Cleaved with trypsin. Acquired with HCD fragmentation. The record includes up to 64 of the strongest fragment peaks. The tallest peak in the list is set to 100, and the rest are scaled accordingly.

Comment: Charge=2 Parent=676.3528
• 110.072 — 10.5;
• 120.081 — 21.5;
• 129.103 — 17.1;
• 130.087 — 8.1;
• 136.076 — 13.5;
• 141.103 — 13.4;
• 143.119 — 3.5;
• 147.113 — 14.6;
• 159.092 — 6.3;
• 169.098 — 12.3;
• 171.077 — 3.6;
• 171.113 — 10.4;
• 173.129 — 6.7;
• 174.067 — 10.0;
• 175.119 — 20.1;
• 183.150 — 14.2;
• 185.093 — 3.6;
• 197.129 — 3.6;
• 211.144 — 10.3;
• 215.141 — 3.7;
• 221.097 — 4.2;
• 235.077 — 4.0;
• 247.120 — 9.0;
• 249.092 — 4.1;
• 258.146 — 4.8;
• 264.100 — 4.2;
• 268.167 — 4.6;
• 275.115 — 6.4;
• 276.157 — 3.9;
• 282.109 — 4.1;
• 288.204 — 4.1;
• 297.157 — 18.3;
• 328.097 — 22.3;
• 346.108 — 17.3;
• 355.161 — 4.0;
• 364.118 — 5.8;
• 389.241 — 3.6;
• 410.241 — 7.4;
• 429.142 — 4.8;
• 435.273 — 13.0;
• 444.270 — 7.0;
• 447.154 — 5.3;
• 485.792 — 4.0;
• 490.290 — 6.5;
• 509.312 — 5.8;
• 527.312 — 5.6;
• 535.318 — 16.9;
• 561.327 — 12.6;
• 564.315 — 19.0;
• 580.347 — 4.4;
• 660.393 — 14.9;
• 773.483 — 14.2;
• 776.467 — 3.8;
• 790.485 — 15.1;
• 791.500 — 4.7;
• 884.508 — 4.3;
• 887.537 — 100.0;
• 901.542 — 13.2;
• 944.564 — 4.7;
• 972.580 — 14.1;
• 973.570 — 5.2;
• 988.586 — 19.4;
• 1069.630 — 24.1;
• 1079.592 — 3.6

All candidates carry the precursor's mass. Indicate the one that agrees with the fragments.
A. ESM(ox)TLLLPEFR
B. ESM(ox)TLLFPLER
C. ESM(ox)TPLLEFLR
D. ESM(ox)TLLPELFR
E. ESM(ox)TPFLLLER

Choice C, ESM(ox)TPLLEFLR. How many b and y ions match? 5 for A, 5 for B, 9 for C, 7 for D and 6 for E.

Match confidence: high, 99%
Interpreted peaks:
mz,ion
175.119,y1
288.204,y2
435.273,y3
564.315,y4
790.485,y6
887.537,y7
444.270,y7(2+)
988.586,y8
364.118,b3
485.792,y8-H2O(2+)
346.108,b3-H2O
447.154,b4-H2O
120.081,Imm-F
Looks chimeric with: LGLPAQLVATLEK/2 at m/z 676.92, with y1 147.113, b2 171.113, y2 276.157, y3 389.241, y4 490.290, y5 561.327, b6 580.347, y6 660.393, y7 773.483, y8 901.542, y9 972.580, y10 1069.630